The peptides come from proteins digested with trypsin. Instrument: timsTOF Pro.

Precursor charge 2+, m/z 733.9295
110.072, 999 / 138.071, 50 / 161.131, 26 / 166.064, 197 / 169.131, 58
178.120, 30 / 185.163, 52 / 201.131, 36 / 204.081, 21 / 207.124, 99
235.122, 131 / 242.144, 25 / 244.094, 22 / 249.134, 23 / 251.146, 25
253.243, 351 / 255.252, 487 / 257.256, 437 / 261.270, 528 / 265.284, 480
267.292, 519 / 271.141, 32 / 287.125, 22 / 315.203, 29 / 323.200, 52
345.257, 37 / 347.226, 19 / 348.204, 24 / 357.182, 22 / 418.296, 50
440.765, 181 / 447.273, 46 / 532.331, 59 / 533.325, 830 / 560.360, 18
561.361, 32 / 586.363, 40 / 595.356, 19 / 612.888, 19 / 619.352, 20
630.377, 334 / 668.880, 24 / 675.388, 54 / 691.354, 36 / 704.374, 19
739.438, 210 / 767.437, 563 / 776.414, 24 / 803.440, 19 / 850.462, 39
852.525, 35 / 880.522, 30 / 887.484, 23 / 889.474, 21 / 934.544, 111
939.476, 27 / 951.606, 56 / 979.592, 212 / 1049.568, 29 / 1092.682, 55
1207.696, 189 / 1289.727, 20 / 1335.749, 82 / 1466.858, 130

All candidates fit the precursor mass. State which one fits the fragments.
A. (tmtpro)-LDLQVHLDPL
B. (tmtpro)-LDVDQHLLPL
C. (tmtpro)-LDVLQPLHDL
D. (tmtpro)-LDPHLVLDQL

Answer: D, (tmtpro)-LDPHLVLDQL.

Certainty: high, 99%
Matched peaks:
mz,ion
934.544,y8
1049.568,y9
418.296,b1
533.325,b2
630.377,b3
767.437,b4
880.522,b5
440.765,b5++
979.592,b6
1092.682,b7
1207.696,b8
1335.749,b9
357.182,y3-H2O
595.356,b8-H2O++
739.438,a4
852.525,a5
1466.858,prec
244.094,internal DQ
348.204,internal PHL
447.273,internal PHLV
560.360,internal PHLVL
110.072,imm. H